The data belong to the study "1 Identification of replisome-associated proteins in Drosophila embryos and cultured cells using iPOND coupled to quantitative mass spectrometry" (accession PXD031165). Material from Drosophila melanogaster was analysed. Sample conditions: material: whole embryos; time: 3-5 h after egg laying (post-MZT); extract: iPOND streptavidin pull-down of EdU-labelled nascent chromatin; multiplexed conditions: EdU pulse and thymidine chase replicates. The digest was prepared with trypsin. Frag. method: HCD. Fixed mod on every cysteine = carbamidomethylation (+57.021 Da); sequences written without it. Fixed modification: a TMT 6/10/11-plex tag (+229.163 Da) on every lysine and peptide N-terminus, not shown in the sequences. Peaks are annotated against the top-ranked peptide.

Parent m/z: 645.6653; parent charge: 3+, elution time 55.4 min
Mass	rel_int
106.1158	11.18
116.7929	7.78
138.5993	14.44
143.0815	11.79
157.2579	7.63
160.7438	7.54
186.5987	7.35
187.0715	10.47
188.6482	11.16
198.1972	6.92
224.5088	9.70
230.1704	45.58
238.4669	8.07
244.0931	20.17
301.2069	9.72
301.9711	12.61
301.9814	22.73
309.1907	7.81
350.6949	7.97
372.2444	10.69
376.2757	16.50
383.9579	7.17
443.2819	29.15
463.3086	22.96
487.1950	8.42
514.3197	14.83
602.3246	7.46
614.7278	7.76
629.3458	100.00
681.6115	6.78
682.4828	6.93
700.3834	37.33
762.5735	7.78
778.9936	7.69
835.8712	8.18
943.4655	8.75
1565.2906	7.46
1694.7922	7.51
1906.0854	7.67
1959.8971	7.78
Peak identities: y1 +K = 376.2757 | y2 +S = 463.3086 | b1 +A = 301.2069 | b2 +A = 372.2444 | b3 +A = 443.2819 | b4 +A = 514.3197 | b5 +D = 629.3458 | b6 +A = 700.3834 | b9 +AGD = 943.4655 | internal AA = 143.0815 | internal AD = 187.0715 | internal AGD = 244.0931 | cleaved tag = 230.1704
Match: AAAADAAGDAADNGTSK - 0.99
Modified residues: only the fixed ones
Formula: C73[13C]8H133N21[15N]2O31
Theoretical neutral mass: 1933.9747 Da
Intensity explained: 58%
Protein match: Bacchus (Bacc, Q9VQF7)
Residues: 40-56
Species: Drosophila melanogaster
Observed mass: 1933.974 Da